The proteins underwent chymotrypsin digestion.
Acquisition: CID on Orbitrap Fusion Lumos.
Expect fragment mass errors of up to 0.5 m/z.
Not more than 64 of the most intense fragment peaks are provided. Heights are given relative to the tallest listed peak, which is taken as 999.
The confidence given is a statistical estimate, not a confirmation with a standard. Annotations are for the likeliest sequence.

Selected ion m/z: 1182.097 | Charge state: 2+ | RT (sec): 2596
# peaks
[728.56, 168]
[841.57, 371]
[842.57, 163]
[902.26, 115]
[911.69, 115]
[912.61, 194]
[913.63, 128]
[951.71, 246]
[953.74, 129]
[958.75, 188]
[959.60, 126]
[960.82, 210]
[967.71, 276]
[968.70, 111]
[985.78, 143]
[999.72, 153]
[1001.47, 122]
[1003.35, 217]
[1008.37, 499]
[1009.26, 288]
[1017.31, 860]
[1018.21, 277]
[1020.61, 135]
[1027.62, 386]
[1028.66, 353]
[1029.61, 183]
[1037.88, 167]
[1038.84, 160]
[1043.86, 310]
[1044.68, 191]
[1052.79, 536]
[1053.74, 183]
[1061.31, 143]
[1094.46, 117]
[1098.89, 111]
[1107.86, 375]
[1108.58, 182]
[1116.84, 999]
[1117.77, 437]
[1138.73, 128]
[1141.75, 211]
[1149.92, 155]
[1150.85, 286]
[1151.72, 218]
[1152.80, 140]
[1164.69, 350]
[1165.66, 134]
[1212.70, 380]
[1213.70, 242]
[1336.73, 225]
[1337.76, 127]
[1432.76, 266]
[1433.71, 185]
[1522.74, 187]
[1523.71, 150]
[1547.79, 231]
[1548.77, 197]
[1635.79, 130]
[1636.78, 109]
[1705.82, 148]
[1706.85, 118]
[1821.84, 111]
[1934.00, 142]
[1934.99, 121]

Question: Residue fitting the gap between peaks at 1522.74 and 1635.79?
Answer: Taking the difference yields 113.05, in agreement with leucine or isoleucine (L/I), residue mass 113.08.

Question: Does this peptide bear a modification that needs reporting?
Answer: Yes, it bears oxidation on M2.

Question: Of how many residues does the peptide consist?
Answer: The peptide has 22 residues.

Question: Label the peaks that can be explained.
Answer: 728.56 b6; 841.57 b7; 842.57 b7 iso1; 912.61 b8; 913.63 b8 iso1; 967.71 b18^2; 999.72 a9; 1017.31 b19^2; 1027.62 b9; 1052.79 b20^2; 1094.46 y10; 1116.84 b21^2; 1141.75 b10; 1212.70 b11; 1213.70 b11 iso1; 1336.73 y13; 1337.76 y13 iso1; 1432.76 b13; 1522.74 y15; 1523.71 y15 iso1; 1547.79 b14; 1548.77 b14 iso1; 1635.79 y16; 1636.78 y16 iso1; 1705.82 b16; 1706.85 b16 iso1; 1934.00 b18; 1934.99 b18 iso1

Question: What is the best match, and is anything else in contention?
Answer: RM(+15.99)LPTIIADNAGYDSADLVAQL
Match probability: 99%

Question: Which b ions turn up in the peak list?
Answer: b6, b7, b8, b9, b10, b11, b13, b14, b16, b18, b19, b20 and b21.

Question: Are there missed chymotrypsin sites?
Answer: Missed sites: 2, after Y13 and L18.

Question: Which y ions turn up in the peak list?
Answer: y10, y13, y15 and y16.